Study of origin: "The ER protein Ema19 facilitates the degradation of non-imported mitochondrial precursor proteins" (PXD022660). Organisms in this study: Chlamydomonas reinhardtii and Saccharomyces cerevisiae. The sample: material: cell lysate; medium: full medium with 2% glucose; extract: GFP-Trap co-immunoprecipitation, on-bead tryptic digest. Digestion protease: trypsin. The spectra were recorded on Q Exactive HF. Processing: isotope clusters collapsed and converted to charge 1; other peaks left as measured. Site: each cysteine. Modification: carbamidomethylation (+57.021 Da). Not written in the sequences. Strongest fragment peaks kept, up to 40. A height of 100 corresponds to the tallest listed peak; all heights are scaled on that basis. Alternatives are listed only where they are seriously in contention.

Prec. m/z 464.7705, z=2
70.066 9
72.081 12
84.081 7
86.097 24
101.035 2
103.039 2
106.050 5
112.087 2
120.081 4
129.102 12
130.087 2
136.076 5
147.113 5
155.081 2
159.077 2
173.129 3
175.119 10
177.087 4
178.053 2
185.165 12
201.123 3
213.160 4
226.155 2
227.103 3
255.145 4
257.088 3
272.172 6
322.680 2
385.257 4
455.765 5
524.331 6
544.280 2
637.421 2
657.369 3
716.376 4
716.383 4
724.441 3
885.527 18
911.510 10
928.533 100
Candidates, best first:
  (+43.01)-GSSIRIPR, probability 0.85
Mods: carbamylation on the N-terminus
Molecular formula: C38H69N15O12
Theoretical neutral mass: 927.5250 Da
Precursor error: +1.5 ppm
Explained intensity: 59%
Bonds covered: 4 of 7
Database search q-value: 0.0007
From protein: Glutamine synthetase (GLN1, P32288)
Position in protein: 313-320
Species: Saccharomyces cerevisiae
Precursor neutral mass: 927.526 Da
Order not fixed by the main ion series: S2-R5
Assignments:
70.066 9 Imm-P
72.081 12 none
84.081 7 none
86.097 24 Imm-L/I
101.035 2 b1+
103.039 2 none
106.050 5 none
112.087 2 Imm-R-NH3
120.081 4 none
129.102 12 none
130.087 2 none
136.076 5 none
147.113 5 none
155.081 2 none
159.077 2 none
173.129 3 none
175.119 10 y1+
177.087 4 none
178.053 2 none
185.165 12 none
201.123 3 none
213.160 4 none
226.155 2 none
227.103 3 none
255.145 4 y2-NH3+
257.088 3 b3-H2O+
272.172 6 y2+
322.680 2 none
385.257 4 y3+
455.765 5 p-H2O++
524.331 6 y4-NH3+
544.280 2 b5+
637.421 2 y5-NH3+
657.369 3 b6+
716.376 4 none
716.383 4 none
724.441 3 y6-NH3+
885.527 18 none
911.510 10 none
928.533 100 p+